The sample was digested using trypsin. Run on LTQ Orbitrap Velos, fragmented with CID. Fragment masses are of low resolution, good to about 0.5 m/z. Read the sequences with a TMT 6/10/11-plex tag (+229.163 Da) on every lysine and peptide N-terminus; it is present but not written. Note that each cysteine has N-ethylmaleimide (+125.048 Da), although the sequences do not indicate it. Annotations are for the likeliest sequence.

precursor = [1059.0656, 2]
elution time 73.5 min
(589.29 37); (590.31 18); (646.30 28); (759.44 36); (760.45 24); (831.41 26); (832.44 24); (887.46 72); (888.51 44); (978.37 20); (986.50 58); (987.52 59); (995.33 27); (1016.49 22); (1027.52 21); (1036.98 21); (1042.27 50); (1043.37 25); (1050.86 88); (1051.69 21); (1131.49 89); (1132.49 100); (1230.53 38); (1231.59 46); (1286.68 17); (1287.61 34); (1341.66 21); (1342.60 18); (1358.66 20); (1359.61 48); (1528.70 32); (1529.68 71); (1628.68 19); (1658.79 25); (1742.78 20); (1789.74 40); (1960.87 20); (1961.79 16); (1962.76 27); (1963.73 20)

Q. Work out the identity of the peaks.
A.
831.41	y4
1131.49	y7 +GNE
1230.53	y8 +V
1358.66	y9 +Q
1528.70	y11 +GL
589.29	b3 +VME
646.30	b4 +G
759.44	b5 +L
887.46	b6 +Q
986.50	b7 +V
1286.68	b10 +GNE
1341.66	y9-NH3
1050.86	precursor-NH3++
590.31	b3 13C
888.51	b6 13C
1342.60	y9-NH3 13C

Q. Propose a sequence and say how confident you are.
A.
#1 VMEGLQVGNECLNK - 0.99

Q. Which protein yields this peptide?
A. Charged multivesicular body protein 6 (Chmp6, P0C0A3), residues 100 to 113.